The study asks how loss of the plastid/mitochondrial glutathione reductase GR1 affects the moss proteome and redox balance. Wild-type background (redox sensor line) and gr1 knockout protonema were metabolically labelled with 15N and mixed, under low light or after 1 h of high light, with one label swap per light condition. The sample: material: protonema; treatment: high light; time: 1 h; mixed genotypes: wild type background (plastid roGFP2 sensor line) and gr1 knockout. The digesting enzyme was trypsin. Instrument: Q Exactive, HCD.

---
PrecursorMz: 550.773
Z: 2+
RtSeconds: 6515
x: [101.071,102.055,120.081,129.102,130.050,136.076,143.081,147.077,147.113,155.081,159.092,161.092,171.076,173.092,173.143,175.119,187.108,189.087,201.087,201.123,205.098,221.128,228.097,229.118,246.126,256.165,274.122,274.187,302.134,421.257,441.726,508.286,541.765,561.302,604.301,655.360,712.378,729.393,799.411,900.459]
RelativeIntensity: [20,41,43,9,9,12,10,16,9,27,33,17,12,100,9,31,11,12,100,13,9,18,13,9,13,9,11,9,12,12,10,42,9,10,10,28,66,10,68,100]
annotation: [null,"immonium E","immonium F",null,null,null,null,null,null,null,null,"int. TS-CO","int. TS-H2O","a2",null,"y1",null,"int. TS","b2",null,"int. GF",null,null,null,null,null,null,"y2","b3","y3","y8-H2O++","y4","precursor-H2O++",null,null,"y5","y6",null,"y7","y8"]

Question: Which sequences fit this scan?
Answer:
* AETSGFSFVR (0.99)